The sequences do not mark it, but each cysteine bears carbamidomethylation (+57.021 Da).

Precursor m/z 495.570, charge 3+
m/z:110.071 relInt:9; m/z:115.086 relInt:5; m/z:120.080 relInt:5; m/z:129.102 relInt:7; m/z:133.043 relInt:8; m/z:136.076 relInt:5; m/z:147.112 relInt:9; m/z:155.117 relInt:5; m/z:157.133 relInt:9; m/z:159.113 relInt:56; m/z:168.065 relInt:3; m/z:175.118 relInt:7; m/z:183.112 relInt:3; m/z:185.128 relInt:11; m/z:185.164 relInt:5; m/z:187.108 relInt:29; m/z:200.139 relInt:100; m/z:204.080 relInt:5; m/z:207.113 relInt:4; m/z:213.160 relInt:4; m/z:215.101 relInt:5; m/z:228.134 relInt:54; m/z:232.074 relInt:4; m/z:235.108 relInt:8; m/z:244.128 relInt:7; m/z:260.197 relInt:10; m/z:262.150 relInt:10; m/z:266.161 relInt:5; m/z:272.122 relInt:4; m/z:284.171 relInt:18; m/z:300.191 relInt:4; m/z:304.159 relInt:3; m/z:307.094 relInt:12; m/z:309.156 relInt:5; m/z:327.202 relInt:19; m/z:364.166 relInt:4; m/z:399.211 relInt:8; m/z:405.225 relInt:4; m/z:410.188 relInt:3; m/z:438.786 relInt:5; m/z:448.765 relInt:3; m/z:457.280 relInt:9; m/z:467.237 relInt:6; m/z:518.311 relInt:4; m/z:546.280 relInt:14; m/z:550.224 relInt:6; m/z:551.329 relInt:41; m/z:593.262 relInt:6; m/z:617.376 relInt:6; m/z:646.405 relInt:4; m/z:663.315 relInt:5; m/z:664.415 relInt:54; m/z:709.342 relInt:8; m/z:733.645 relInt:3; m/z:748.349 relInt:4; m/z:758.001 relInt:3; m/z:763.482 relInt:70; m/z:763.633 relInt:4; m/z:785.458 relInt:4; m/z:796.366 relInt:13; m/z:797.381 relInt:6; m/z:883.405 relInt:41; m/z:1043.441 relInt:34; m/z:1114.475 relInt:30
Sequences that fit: {"SVLAACSSYFHSR": 0.99}
Mods: only the fixed ones | Share of listed intensity explained: 33% | Measured neutral mass: 1483.688 Da | Order taken from the database: S1-V2
Annotation:
m/z:110.071 relInt:9 id:imm. H; m/z:115.086 relInt:5 id:?; m/z:120.080 relInt:5 id:imm. F; m/z:129.102 relInt:7 id:?; m/z:133.043 relInt:8 id:imm. C(cam); m/z:136.076 relInt:5 id:imm. Y; m/z:147.112 relInt:9 id:?; m/z:155.117 relInt:5 id:?; m/z:157.133 relInt:9 id:?; m/z:159.113 relInt:56 id:a2; m/z:168.065 relInt:3 id:?; m/z:175.118 relInt:7 id:y1; m/z:183.112 relInt:3 id:?; m/z:185.128 relInt:11 id:?; m/z:185.164 relInt:5 id:?; m/z:187.108 relInt:29 id:b2; m/z:200.139 relInt:100 id:?; m/z:204.080 relInt:5 id:?; m/z:207.113 relInt:4 id:?; m/z:213.160 relInt:4 id:?; m/z:215.101 relInt:5 id:?; m/z:228.134 relInt:54 id:?; m/z:232.074 relInt:4 id:?; m/z:235.108 relInt:8 id:?; m/z:244.128 relInt:7 id:?; m/z:260.197 relInt:10 id:?; m/z:262.150 relInt:10 id:y2; m/z:266.161 relInt:5 id:?; m/z:272.122 relInt:4 id:?; m/z:284.171 relInt:18 id:?; m/z:300.191 relInt:4 id:b3; m/z:304.159 relInt:3 id:?; m/z:307.094 relInt:12 id:?; m/z:309.156 relInt:5 id:?; m/z:327.202 relInt:19 id:?; m/z:364.166 relInt:4 id:?; m/z:399.211 relInt:8 id:y3; m/z:405.225 relInt:4 id:?; m/z:410.188 relInt:3 id:?; m/z:438.786 relInt:5 id:?; m/z:448.765 relInt:3 id:?; m/z:457.280 relInt:9 id:?; m/z:467.237 relInt:6 id:?; m/z:518.311 relInt:4 id:?; m/z:546.280 relInt:14 id:y4; m/z:550.224 relInt:6 id:?; m/z:551.329 relInt:41 id:?; m/z:593.262 relInt:6 id:y10²⁺; m/z:617.376 relInt:6 id:?; m/z:646.405 relInt:4 id:?; m/z:663.315 relInt:5 id:?; m/z:664.415 relInt:54 id:?; m/z:709.342 relInt:8 id:y5; m/z:733.645 relInt:3 id:?; m/z:748.349 relInt:4 id:?; m/z:758.001 relInt:3 id:?; m/z:763.482 relInt:70 id:?; m/z:763.633 relInt:4 id:?; m/z:785.458 relInt:4 id:?; m/z:796.366 relInt:13 id:y6; m/z:797.381 relInt:6 id:?; m/z:883.405 relInt:41 id:y7; m/z:1043.441 relInt:34 id:y8; m/z:1114.475 relInt:30 id:y9

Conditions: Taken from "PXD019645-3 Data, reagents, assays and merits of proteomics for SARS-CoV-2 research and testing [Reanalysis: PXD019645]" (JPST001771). Recorded for this sample: material: cells. The peptides come from proteins digested with trypsin. What were the spectra measured on? Orbitrap Fusion Lumos.